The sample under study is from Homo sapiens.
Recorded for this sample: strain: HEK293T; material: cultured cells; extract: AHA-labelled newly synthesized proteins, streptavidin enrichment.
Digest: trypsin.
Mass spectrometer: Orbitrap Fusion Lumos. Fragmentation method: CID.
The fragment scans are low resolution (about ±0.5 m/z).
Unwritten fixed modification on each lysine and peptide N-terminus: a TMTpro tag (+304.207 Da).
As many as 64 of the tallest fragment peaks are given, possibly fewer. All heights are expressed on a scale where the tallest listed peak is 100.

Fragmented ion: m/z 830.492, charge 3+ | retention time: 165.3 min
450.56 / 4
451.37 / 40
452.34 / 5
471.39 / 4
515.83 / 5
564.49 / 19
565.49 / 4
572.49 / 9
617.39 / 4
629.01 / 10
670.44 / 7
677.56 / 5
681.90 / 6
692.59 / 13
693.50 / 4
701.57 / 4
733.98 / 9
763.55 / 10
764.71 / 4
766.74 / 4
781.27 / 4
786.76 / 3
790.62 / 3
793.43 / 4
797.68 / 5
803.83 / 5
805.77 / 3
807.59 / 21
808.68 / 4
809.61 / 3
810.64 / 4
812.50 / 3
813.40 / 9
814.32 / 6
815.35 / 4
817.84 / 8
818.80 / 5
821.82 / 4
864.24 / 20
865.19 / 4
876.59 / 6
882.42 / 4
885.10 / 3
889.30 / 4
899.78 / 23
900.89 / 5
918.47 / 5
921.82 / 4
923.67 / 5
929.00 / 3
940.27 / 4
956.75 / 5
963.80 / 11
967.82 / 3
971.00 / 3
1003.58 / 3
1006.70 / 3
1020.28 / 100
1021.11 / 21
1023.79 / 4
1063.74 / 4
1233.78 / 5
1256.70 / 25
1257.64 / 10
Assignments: no assignments
Top candidate: no confident match